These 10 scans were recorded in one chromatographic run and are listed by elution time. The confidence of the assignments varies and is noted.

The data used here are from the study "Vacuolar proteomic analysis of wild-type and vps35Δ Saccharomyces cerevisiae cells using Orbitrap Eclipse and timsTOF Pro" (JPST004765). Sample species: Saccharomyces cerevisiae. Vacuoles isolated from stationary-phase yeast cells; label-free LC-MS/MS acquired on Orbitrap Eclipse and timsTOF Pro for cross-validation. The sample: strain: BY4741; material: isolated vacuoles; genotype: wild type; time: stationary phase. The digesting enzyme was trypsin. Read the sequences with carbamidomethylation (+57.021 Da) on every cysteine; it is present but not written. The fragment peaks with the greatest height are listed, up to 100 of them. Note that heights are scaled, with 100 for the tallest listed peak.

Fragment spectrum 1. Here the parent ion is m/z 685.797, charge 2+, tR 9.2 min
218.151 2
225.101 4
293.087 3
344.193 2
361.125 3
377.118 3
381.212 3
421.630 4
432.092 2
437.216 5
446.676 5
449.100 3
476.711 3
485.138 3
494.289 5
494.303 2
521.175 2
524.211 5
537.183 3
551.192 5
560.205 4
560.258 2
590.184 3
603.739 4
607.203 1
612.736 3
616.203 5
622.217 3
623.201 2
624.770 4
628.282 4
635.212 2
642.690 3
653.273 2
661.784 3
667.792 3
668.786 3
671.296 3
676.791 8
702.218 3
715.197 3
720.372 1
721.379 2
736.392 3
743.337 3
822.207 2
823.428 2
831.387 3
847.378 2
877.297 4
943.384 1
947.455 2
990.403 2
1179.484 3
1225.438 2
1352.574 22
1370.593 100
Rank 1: unassigned
Measured neutral mass: 1369.579 Da

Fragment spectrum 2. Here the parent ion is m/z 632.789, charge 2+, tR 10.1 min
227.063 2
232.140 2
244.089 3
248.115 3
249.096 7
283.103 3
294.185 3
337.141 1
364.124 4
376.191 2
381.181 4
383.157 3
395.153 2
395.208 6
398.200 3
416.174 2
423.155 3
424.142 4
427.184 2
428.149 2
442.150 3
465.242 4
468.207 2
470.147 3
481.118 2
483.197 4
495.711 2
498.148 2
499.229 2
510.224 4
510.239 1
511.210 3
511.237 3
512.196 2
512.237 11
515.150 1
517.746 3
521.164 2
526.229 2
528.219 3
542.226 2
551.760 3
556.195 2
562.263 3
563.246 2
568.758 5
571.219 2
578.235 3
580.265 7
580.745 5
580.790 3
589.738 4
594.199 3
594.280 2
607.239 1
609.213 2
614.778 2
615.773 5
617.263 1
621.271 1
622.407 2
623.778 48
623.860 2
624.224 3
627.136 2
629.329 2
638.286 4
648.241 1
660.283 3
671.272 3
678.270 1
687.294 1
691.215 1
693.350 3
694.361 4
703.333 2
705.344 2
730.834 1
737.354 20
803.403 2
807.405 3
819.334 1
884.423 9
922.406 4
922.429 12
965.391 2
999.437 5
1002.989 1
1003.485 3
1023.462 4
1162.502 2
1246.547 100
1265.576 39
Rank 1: no peptide assigned
Measured neutral mass: 1263.563 Da

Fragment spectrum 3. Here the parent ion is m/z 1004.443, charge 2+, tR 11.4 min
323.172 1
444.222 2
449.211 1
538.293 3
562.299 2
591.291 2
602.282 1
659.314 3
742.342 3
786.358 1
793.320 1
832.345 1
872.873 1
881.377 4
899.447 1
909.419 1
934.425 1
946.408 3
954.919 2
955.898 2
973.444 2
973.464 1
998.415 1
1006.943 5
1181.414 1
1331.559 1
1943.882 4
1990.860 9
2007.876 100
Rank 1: no confident match
Measured neutral mass: 2006.871 Da

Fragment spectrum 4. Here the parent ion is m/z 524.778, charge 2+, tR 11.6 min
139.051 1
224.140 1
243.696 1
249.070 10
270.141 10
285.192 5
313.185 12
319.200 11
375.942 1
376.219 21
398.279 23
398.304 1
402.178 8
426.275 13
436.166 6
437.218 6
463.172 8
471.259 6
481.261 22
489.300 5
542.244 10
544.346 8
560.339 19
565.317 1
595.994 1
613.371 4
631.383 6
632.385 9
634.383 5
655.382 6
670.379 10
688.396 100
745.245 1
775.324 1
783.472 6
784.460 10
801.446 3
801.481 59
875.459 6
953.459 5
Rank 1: no peptide assigned
Measured neutral mass: 1047.541 Da

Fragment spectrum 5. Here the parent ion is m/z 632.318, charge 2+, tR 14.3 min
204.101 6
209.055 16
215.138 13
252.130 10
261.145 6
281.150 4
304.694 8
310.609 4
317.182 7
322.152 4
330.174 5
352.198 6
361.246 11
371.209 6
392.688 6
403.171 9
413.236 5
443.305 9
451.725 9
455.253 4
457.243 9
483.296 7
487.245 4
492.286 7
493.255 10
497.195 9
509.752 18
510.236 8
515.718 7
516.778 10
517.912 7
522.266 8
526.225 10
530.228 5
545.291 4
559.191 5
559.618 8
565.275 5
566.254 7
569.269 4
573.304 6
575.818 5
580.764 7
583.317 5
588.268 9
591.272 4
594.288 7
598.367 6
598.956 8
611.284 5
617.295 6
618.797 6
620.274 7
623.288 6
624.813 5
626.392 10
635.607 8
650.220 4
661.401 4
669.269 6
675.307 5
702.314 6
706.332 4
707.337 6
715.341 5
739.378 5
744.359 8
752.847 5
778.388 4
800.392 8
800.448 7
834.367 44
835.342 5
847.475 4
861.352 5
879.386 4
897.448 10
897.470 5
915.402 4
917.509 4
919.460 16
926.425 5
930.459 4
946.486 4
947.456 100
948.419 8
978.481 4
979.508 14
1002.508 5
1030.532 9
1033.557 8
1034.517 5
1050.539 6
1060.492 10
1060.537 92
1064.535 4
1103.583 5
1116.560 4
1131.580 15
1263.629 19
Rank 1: no peptide assigned
Measured neutral mass: 1262.621 Da

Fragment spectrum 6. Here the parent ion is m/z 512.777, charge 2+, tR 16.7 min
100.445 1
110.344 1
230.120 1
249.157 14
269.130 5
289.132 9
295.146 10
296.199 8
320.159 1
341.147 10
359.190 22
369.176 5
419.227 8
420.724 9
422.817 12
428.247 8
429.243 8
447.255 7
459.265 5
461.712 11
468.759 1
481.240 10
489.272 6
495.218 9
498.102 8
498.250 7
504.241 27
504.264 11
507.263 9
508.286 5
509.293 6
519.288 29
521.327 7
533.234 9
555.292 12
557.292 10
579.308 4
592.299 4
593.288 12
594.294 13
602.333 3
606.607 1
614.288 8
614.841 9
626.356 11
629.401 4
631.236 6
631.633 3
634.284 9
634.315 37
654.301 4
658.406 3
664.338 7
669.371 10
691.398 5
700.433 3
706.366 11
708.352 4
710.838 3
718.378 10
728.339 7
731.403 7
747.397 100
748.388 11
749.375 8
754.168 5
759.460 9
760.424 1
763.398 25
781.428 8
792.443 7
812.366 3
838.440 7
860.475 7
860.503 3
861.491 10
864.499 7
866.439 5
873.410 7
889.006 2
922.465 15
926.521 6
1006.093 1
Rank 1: no reliable match
Measured neutral mass: 1023.539 Da

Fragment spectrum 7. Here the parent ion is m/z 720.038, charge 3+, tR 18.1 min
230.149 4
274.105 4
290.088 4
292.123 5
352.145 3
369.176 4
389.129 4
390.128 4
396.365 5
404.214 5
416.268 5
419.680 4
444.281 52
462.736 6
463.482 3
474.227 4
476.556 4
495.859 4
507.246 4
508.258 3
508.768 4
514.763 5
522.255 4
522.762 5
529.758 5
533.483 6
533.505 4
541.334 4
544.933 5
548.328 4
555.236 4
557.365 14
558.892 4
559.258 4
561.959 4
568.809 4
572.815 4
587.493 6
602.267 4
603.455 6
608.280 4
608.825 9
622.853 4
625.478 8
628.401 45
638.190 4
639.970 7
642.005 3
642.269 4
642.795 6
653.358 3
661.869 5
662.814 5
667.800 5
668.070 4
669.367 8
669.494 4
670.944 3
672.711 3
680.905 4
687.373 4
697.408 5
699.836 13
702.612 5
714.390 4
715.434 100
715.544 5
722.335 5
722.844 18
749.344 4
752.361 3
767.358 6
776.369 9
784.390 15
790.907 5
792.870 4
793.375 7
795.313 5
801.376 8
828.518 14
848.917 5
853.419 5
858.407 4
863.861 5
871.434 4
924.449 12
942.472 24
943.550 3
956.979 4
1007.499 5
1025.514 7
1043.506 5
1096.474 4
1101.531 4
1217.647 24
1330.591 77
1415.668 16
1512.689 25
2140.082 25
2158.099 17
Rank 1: no peptide assigned
Measured neutral mass: 2157.092 Da

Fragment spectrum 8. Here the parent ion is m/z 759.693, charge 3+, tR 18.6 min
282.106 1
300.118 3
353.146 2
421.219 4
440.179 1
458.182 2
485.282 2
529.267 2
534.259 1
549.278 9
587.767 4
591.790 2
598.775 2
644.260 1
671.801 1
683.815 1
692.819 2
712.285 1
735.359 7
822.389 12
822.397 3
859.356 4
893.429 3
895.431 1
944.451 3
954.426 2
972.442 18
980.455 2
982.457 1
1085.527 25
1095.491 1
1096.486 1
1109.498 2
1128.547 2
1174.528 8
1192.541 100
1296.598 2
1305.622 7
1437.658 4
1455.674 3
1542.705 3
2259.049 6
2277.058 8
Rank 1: no peptide assigned
Measured neutral mass: 2276.057 Da

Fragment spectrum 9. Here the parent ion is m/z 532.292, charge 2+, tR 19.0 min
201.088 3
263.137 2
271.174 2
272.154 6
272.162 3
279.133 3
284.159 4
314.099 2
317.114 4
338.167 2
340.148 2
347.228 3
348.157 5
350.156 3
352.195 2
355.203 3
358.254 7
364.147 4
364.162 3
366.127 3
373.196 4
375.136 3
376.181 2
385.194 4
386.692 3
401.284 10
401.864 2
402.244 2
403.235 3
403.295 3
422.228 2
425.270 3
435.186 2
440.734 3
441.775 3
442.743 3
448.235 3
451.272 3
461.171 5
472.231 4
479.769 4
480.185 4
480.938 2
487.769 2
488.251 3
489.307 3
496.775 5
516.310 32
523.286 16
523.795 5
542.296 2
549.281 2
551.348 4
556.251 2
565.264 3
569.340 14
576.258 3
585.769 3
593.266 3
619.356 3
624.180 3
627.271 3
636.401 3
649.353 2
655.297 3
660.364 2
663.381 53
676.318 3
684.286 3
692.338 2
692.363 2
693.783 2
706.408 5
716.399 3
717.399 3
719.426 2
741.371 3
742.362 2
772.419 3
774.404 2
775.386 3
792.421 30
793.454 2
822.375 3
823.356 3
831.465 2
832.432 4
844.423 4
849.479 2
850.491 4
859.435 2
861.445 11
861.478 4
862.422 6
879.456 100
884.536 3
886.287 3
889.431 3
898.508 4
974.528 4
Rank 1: no peptide assigned
Measured neutral mass: 1062.569 Da

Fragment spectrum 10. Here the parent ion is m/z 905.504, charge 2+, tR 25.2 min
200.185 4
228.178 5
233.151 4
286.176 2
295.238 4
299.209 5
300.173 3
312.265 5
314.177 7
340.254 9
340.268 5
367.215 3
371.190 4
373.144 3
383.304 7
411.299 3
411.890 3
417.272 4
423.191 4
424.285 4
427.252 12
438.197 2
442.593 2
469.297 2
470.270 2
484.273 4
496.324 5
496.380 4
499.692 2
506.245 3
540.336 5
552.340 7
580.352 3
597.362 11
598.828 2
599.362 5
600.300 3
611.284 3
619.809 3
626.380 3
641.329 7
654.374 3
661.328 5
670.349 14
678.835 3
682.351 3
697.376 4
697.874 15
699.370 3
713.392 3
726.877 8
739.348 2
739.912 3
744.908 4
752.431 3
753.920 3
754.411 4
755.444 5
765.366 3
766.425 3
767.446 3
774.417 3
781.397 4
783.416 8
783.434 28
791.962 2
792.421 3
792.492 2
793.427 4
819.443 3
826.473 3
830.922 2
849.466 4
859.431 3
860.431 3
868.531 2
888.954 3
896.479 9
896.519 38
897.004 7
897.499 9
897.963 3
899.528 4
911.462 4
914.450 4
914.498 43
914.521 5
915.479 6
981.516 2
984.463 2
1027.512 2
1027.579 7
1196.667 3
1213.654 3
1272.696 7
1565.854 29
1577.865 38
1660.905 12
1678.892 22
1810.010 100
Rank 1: unassigned
Measured neutral mass: 1808.993 Da